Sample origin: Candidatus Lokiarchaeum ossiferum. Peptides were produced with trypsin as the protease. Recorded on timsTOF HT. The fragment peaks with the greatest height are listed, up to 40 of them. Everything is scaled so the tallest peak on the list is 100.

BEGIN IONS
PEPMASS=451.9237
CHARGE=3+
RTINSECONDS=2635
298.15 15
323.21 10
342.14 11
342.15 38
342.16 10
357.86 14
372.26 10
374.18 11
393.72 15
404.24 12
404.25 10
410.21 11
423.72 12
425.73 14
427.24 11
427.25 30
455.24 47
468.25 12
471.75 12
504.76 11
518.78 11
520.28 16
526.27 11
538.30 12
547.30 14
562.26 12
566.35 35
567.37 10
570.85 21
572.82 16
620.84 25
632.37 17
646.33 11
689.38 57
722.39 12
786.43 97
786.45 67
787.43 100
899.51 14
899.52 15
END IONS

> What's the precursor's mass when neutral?
The neutral mass is 1352.749 Da, from (m/z − 1.00728) × 3.

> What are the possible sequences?
IFGHIPGIDVGTK (confidence 99%)

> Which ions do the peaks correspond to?
342.15 is int FGH; 393.72 is y8++; 404.25 is y4; 427.25 is a4; 455.24 is b4; 538.30 is y11-H2O++; 547.30 is y11++; 620.84 is y12++; 632.37 is y6; 689.38 is y7; 722.39 is b7; 786.43 is y8; 899.52 is y9

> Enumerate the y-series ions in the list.
y4, y6, y7, y8, y9, y11 and y12.